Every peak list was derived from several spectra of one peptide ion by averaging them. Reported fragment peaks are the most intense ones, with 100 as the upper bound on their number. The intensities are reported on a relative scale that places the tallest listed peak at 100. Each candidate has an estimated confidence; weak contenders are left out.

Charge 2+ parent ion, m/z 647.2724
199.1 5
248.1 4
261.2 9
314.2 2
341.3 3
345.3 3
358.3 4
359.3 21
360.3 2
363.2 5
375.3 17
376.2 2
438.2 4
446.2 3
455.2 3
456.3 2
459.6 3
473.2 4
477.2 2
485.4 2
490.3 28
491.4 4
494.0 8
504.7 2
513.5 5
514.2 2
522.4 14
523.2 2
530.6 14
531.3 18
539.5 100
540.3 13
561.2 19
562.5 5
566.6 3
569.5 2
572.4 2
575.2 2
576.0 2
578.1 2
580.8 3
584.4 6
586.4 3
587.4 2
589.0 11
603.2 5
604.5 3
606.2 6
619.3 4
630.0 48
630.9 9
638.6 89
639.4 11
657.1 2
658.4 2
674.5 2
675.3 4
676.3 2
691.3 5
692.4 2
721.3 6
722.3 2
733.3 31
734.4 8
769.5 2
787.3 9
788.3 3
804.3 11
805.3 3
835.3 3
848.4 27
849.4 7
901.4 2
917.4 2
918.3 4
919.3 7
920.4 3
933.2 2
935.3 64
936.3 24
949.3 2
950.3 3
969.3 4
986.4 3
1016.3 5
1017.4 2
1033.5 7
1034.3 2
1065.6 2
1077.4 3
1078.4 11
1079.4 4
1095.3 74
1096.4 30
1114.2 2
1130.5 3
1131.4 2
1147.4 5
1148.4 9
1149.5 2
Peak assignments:
m/z 261.2: y(2) +NK
m/z 375.3: y(3) +N
m/z 490.3: y(4) +D
m/z 619.3: y(5) +E
m/z 733.3: y(6) +N
m/z 848.4: y(7) +D
m/z 935.3: y(8) +S
m/z 1095.3: y(9) +C[Carbamidomethyl]
m/z 199.1: b(2) +VV
m/z 359.3: b(3) +C[Carbamidomethyl]
m/z 446.2: b(4) +S
m/z 561.2: b(5) +D
m/z 675.3: b(6) +N
m/z 804.3: b(7) +E
m/z 919.3: b(8) +D
m/z 1033.5: b(9) +N
m/z 1147.4: b(10) +N
m/z 473.2: y(4)-NH3
m/z 917.4: y(8)-H2O
m/z 918.3: y(8)-NH3
m/z 1077.4: y(9)-H2O
m/z 1078.4: y(9)-NH3
m/z 539.5: y(9)-H2O^2+
m/z 341.3: b(3)-H2O
m/z 658.4: b(6)-NH3
m/z 787.3: b(7)-NH3
m/z 901.4: b(8)-H2O
m/z 1016.3: b(9)-NH3
m/z 1130.5: b(10)-NH3
m/z 638.6: precursor-H2O^2+
m/z 360.3: b(3) isotope
m/z 376.2: y(3) isotope
m/z 491.4: y(4) isotope
m/z 676.3: b(6) isotope
m/z 734.4: y(6) isotope
m/z 788.3: b(7)-NH3 isotope
m/z 805.3: b(7) isotope
m/z 849.4: y(7) isotope
m/z 920.4: b(8) isotope
m/z 936.3: y(8) isotope
m/z 1017.4: b(9)-NH3 isotope
m/z 1079.4: y(9)-NH3 isotope
m/z 1096.4: y(9) isotope
m/z 1131.4: b(10)-NH3 isotope
Best hit: VVC[Carbamidomethyl]SDNEDNNK
Conf.: 0.99
Other possibilities: none
PTMs: carbamidomethylation on C3 | Backbone bonds with an ion: 9 of 10 | Residues the ladder does not order: none

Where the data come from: Source organism: Plasmodium falciparum. Fragmentation mode: CID. Expect fragment mass errors of up to 0.5 m/z.